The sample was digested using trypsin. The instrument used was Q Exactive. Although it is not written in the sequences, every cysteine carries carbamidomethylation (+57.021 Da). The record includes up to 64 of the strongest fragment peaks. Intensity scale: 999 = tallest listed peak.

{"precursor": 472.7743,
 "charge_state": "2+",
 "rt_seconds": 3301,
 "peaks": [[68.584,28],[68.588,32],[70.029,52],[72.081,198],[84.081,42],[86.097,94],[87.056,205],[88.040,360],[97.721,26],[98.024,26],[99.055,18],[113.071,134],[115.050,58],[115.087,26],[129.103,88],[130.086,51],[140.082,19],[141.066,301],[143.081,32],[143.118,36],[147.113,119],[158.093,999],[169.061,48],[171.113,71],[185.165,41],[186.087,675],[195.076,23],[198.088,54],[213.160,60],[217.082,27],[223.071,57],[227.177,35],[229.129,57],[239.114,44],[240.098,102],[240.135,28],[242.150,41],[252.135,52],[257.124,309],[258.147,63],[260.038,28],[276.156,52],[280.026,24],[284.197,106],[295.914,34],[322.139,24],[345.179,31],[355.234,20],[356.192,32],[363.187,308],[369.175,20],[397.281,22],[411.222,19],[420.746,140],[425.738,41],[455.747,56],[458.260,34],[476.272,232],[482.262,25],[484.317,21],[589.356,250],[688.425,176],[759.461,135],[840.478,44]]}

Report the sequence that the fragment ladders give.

The precursor m/z of 472.7743 at charge 2+ translates to a neutral mass of 943.534 Da.

Reading from the C-terminal end, the y series starts at water plus a proton (19.018):
y1 147.113: +128.095 = K
y2 276.156: +129.043 = E
y3 363.187: +87.031 = S
y4 476.272: +113.085 = L/I
y5 589.356: +113.084 = L/I
y6 688.425: +99.069 = V
y7 759.461: +71.036 = A
Gap from the last y ion to MH+: 185.08 = perhaps A + N, or G + Q (order unknown)

For the b series, read from the N-terminus and start from a proton (1.007):
b2 186.087: +185.080 = perhaps A + N, or G + Q (order unknown)
b3 257.124: +71.037 = A
b4 356.192: +99.068 = V

These singly charged ions give only part of the sequence: {185.080}AVLLSEK. Read L as L or I.

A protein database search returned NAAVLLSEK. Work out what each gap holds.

185.080 = NA (calculated 185.080)
Its calculated mass is 943.534 Da, and the precursor gives 943.534.

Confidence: very high, 99%
Fragment matches: 147.11 [y1]; 276.16 [y2]; 363.19 [y3]; 476.27 [y4]; 589.36 [y5]; 688.43 [y6]; 759.46 [y7]; 186.09 [b2]; 257.12 [b3]; 356.19 [b4]; 129.10 [y1-H2O]; 130.09 [y1-NH3]; 258.15 [y2-H2O]; 345.18 [y3-H2O]; 458.26 [y4-H2O]; 169.06 [b2-NH3]; 239.11 [b3-H2O]; 240.10 [b3-NH3]; 87.06 [a1]; 158.09 [a2]; 229.13 [a3]; 115.09 [internal-AA-CO]; 143.08 [internal-AA]; 143.12 [internal-AV-CO]; 171.11 [internal-AV]; 185.17 [internal-VL-CO]; 213.16 [internal-VL]; 217.08 [internal-SE]; 227.18 [internal-LL]; 242.15 [internal-AAV]; 284.20 [internal-AVL]; 355.23 [internal-AAVL]; 397.28 [internal-AVLL]; 72.08 [imm. V]; 84.08 [imm. K-NH3]; 86.10 [imm. L/I]